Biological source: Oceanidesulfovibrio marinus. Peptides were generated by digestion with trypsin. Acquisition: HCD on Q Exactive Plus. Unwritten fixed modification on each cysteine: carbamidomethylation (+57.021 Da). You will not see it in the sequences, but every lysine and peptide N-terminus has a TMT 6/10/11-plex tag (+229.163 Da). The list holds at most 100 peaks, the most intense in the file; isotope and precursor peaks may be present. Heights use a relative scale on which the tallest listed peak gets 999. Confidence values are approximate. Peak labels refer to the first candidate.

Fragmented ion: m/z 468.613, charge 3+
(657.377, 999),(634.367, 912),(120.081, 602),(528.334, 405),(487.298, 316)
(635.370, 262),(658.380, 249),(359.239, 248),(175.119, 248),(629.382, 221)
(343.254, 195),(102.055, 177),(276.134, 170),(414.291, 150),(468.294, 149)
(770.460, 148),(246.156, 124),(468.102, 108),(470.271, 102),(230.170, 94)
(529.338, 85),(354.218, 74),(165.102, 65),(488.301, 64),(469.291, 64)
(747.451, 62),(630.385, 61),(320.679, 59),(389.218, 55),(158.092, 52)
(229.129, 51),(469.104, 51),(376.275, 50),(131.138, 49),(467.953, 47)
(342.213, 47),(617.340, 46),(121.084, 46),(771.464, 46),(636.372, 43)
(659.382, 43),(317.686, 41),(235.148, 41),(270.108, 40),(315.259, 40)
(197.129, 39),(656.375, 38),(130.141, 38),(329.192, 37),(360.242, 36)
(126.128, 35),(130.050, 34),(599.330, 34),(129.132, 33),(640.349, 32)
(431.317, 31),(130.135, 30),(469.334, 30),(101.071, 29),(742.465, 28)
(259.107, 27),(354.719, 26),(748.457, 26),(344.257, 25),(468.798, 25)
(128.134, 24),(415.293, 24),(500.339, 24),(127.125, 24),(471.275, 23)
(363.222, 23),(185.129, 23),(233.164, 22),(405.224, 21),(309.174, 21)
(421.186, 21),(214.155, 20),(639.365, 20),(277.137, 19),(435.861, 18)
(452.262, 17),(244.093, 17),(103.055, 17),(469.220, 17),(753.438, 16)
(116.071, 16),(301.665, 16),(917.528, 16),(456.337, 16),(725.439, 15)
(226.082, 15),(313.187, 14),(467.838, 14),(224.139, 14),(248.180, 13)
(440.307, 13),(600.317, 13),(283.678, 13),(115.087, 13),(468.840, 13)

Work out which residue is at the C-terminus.
Arginine, i.e. R.

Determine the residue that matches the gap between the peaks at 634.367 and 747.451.
Observed difference: 113.084. Matching residue: leucine or isoleucine (L/I). Residue mass: 113.084.

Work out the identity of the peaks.
101.071 [imm Q], 102.055 [imm E], 120.081 [imm F], 121.084 [imm F 13C], 126.128 [reporter], 127.125 [reporter], 128.134 [reporter], 129.132 [reporter], 130.135 [reporter], 130.141 [reporter], 131.138 [reporter], 158.092 [y(1)-NH3], 175.119 [y(1)], 185.129 [internal LA], 226.082 [internal NE-H2O], 229.129 [y(2)-NH3], 230.170 [tag ion], 244.093 [internal NE], 246.156 [y(2)], 276.134 [internal FQ], 277.137 [internal FQ 13C], 309.174 [y(5)-NH3 2+], 313.187 [internal QLA], 315.259 [a(1)], 317.686 [y(5) 2+], 342.213 [y(3)-NH3], 343.254 [b(1)], 344.257 [b(1) 13C], 359.239 [y(3)], 360.242 [y(3) 13C], 389.218 [internal IFQ], 414.291 [b(2)], 415.293 [b(2) 13C], 469.291 [y(4)-H2O], 470.271 [y(4)-NH3], 471.275 [y(4)-NH3 13C], 487.298 [y(4)], 488.301 [y(4) 13C], 500.339 [a(3)], 528.334 [b(3)], 529.338 [b(3) 13C], 617.340 [y(5)-NH3], 629.382 [a(4)], 630.385 [a(4) 13C], 634.367 [y(5)], 635.370 [y(5) 13C], 636.372 [y(5) 13C2], 639.365 [b(4)-H2O], 640.349 [b(4)-NH3], 657.377 [b(4)], 658.380 [b(4) 13C], 659.382 [b(4) 13C2], 742.465 [a(5)], 747.451 [y(6)], 748.457 [y(6) 13C], 753.438 [b(5)-NH3], 770.460 [b(5)], 771.464 [b(5) 13C], 917.528 [b(6)]

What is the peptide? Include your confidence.
IANEIFQLAR 99%

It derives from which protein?
Adenylosuccinate lyase (DQK91_02565, A0A6P1ZM09), residues 251 to 260.

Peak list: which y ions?
y1, y2, y3, y4, y5 and y6.

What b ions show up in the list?
b1, b2, b3, b4, b5 and b6.